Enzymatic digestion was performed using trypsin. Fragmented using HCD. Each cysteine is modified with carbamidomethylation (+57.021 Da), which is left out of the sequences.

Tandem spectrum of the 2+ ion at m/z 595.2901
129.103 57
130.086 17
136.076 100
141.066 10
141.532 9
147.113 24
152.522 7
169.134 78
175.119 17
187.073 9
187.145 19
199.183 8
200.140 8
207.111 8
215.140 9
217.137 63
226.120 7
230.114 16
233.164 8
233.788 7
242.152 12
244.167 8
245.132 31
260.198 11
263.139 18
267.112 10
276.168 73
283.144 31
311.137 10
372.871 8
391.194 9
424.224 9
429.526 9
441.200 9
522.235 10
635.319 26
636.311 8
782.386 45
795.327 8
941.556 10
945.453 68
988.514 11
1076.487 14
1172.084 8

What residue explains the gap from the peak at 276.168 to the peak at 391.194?
The interval measures 115.026 and matches aspartate (D), residue mass 115.027.

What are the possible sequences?
LMYFLMDTR
Match confidence: very high

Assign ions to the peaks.
136.076 → immonium Y
175.119 → y1
217.137 → a2
245.132 → b2
276.168 → y2
283.144 → internal YF-CO
311.137 → internal YF
391.194 → y3
424.224 → internal YFL
522.235 → y4
635.319 → y5
782.386 → y6
945.453 → y7
1076.487 → y8

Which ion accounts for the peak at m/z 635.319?
m/z 635.319 = y5; the last 5 residues (LMDTR), charge 1+.

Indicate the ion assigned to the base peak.
m/z 136.076 is identified as immonium Y, representing the immonium ion of tyrosine.

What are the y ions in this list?
y1, y2, y3, y4, y5, y6, y7 and y8.